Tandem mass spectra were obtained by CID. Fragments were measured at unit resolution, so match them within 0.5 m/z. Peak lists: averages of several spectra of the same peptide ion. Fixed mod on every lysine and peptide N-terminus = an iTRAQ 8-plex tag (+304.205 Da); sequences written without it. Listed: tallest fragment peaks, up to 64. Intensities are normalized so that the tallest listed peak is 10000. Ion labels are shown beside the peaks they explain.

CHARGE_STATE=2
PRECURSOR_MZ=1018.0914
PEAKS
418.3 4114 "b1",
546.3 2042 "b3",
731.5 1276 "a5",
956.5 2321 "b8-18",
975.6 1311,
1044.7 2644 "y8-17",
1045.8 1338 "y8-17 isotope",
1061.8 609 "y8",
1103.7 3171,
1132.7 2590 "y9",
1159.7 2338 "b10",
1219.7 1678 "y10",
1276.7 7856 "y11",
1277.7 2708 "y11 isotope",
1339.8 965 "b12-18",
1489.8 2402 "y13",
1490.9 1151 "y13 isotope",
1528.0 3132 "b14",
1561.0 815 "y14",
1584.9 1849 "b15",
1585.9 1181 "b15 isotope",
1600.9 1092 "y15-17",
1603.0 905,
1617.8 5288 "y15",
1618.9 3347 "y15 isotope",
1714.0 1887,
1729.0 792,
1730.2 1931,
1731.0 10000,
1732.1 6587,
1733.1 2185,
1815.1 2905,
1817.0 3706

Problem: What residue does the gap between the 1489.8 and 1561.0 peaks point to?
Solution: The peaks are 71.2 apart, matching alanine (A) with residue mass 71.0.

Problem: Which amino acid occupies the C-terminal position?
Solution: K, that is, lysine.

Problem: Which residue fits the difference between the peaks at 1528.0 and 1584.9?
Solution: For a gap of 56.9, the match is glycine (G), with residue mass 57.0.

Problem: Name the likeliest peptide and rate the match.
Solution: LGANVGSAQGPTGLGK [almost certain]

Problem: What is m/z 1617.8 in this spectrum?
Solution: The peak at m/z 1617.8 is y15: the last 15 residues (GANVGSAQGPTGLGK), charge 1+.

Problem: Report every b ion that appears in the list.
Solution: b1, b3, b10, b14 and b15.

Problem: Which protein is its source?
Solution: Photosystem II CP43 reaction center protein (psbC, P56778), residues 324 to 339.

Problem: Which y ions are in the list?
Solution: y8, y9, y10, y11, y13, y14 and y15.